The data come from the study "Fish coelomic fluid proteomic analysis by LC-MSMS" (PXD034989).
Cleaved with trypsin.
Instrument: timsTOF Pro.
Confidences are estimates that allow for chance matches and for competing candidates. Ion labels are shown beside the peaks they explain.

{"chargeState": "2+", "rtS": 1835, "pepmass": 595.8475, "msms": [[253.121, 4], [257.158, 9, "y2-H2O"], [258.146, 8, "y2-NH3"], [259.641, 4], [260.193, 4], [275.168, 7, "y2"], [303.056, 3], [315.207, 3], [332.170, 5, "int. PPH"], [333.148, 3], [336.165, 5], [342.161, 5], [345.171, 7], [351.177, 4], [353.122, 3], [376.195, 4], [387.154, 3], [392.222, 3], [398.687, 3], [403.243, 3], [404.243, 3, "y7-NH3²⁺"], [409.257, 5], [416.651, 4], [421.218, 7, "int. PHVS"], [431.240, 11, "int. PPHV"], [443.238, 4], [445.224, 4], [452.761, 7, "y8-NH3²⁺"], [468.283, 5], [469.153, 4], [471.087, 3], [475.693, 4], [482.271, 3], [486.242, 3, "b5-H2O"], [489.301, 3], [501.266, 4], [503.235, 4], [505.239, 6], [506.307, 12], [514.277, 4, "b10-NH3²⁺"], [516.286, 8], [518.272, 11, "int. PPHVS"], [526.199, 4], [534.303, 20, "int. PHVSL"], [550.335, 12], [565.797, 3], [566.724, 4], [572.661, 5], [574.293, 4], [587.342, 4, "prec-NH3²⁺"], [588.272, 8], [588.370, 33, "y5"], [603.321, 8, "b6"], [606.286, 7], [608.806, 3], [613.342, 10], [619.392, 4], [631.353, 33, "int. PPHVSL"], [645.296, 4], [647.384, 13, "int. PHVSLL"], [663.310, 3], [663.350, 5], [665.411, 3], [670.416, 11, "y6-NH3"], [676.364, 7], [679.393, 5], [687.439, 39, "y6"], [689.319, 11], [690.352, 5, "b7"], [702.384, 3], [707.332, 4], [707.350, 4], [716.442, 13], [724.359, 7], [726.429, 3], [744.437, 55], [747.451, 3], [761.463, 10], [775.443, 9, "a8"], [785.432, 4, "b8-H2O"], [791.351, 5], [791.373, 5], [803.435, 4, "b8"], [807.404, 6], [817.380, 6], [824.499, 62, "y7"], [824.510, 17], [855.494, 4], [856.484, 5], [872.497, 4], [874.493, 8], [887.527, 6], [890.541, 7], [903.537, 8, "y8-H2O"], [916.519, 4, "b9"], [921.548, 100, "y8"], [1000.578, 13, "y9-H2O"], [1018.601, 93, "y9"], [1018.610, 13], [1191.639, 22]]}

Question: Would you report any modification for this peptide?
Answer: Nope.

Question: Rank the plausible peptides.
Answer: TAPPHVSLLQK
Reliability: very strong, 99%
Next best: nothing close